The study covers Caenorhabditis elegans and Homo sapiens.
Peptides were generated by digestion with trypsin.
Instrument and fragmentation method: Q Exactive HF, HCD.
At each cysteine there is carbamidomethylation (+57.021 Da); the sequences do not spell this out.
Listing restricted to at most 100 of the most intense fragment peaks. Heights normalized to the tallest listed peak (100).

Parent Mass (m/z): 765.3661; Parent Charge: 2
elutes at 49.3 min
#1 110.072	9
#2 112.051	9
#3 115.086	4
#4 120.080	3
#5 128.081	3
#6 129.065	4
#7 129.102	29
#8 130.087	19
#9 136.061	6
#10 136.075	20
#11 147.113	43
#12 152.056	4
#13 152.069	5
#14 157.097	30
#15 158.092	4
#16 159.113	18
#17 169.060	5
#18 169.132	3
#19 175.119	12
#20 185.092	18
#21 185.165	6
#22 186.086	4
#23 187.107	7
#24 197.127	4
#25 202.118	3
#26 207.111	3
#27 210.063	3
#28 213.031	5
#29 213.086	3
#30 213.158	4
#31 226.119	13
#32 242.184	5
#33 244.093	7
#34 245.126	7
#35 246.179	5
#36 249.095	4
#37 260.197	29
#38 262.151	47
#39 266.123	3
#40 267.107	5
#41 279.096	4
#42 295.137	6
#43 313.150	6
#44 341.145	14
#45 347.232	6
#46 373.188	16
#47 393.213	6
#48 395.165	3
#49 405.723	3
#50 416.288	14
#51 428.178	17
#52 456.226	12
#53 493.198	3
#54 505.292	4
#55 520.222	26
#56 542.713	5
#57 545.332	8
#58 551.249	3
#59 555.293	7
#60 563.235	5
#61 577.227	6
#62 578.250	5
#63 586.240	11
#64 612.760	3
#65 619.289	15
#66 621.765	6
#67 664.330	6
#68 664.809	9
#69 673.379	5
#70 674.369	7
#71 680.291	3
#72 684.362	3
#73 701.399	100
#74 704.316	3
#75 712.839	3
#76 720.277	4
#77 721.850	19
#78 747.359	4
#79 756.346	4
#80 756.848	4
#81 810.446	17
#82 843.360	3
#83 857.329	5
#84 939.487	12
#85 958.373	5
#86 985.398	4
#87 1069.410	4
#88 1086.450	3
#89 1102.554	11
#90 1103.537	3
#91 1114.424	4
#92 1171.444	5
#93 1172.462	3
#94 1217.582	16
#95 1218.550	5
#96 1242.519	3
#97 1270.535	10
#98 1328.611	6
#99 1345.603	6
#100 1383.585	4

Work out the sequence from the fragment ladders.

Precursor: m/z 765.3661; charge: 2+; neutral mass: 1528.718 Da.

The y ladder begins at 19.018 (water plus a proton) and is read from the C-terminus:
y1 147.113: +128.095 = K
y2 260.197: +113.084 = L/I
y(n) 416.288: +156.091 = a mass that would fit R, or G + V
y(n) 545.332: +129.044 = E
y(n) 673.379: +128.047 = Q
y(n) 810.446: +137.067 = H
y(n) 939.487: +129.041 = E
y(n) 1102.554: +163.067 = Y
y(n) 1217.582: +115.028 = D
Gap between the last y ion and the whole peptide (MH+): 312.14 = a gap that this step does not resolve

b series | from N-terminus | start H+ (1.007):
b2 185.092: +184.085 = a mass that would fit P + S
b3 313.150: +128.058 = Q
b4 428.178: +115.028 = D
b6 720.277: +292.099 = a mass that would fit E + Y
b7 857.329: +137.052 = H
b8 985.398: +128.069 = Q
b9 1114.424: +129.026 = E
b10 1171.444: +57.020 = G
Last b ion to MH+ minus water: 340.27 = a gap that this step does not resolve

Across the two ladders, b 1171.444 to the complement of y 260.197: 99.09 = V

Putting the steps together: [gap 184.085]QDYEHQEGVLK. This is not a full sequence. Mass does not tell L from I, so L stands for either.

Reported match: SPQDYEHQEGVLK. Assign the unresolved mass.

The gap of 184.085 is SP, calculated 184.085.
Calculated mass 1528.716 Da; observed 1528.718 Da.

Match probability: 0.99
Peak annotations: {"147.113": "y1", "157.097": "a2", "129.102": "y1-H2O", "260.197": "y2", "136.075": "imm. Y", "130.087": "y1-NH3", "721.850": "y12^2", "185.092": "b2", "810.446": "y7", "428.178": "b4", "1217.582": "y10", "341.145": "PQD internal", "416.288": "y4", "226.119": "PQ internal", "939.487": "y8", "586.240": "b10^2", "1102.554": "y9", "1270.535": "b11", "664.809": "y11-NH3^2", "110.072": "imm. H", "545.332": "y5", "244.093": "QD internal", "185.165": "VL-CO internal", "1328.611": "y11-NH3", "313.150": "b3", "577.227": "b10-H2O^2", "295.137": "b3-H2O", "673.379": "y6", "1171.444": "b10", "242.184": "y2-H2O", "857.329": "b7", "267.107": "EH internal", "756.848": "precursor-NH3^2", "720.277": "b6", "756.346": "precursor-H2O^2", "213.158": "VL internal", "985.398": "b8", "1114.424": "b9", "279.096": "DY internal", "266.123": "HQ internal", "1086.450": "a9", "712.839": "y12-H2O^2", "395.165": "EHQ internal", "493.198": "b8^2", "405.723": "y7^2"}